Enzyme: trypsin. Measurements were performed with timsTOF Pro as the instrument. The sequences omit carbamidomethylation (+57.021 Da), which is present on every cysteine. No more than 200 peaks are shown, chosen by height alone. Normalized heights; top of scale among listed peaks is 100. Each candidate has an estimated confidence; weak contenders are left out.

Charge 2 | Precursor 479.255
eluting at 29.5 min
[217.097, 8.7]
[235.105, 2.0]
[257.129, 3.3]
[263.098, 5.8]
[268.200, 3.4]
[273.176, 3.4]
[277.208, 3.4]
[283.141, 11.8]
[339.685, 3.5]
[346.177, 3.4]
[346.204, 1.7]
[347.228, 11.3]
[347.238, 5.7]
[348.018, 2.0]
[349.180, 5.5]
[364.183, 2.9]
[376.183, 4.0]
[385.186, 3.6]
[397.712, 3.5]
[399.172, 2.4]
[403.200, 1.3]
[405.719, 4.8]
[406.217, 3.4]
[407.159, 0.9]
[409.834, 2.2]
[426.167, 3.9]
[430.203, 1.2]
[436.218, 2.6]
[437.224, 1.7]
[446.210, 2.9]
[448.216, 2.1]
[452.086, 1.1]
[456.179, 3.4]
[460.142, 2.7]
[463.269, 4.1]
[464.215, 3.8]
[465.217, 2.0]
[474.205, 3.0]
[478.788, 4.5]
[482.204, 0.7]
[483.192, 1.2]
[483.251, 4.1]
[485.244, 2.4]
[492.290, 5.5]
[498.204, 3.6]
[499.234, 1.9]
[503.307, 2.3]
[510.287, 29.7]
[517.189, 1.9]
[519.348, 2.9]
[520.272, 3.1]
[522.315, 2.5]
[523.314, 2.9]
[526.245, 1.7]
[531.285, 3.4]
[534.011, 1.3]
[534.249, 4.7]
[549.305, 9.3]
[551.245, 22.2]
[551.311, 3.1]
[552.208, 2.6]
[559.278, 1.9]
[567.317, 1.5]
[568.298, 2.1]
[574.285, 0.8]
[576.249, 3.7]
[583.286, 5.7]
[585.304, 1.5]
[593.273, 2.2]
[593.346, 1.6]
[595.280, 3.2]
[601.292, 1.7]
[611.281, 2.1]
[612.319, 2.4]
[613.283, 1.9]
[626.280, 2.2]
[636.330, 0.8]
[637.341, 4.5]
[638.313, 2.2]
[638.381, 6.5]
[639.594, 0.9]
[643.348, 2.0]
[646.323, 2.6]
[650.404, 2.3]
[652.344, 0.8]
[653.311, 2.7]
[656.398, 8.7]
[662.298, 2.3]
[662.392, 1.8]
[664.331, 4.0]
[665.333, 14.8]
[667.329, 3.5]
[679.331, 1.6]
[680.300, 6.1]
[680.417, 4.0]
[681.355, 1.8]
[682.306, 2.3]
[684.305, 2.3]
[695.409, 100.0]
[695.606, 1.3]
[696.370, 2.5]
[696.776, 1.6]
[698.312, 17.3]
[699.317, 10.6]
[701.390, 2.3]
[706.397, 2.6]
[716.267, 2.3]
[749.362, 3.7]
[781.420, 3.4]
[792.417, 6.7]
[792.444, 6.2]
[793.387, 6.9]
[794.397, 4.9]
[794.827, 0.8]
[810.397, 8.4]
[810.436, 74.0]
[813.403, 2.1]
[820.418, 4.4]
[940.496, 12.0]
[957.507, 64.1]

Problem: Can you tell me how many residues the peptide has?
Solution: Its length is 8 residues.

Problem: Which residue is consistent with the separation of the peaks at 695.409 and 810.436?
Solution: With a residue mass of 115.027, aspartate (D) matches the gap of 115.027.

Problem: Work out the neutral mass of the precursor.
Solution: Take the m/z, subtract 1.00728, multiply what remains by 2, and you get 956.495 Da.

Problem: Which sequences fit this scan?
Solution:
1) FDGKYSIK (confident)

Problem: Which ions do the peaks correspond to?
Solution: {"235.105": "a2", "263.098": "b2", "346.177": "int. YSI-H2O", "347.228": "y3", "364.183": "int. YSI", "405.719": "y7^2", "406.217": "y7^2 isotope", "430.203": "b4-H2O", "436.218": "int. GKYS", "448.216": "b4", "464.215": "int. DGKY", "465.217": "int. DGKY isotope", "492.290": "y4-H2O", "510.287": "y4", "583.286": "a5", "593.273": "b5-H2O", "611.281": "b5", "638.381": "y5", "680.300": "b6-H2O", "695.409": "y6", "698.312": "b6", "699.317": "b6 isotope", "792.417": "y7-H2O", "793.387": "b7-H2O", "794.397": "b7-H2O isotope", "810.436": "y7"}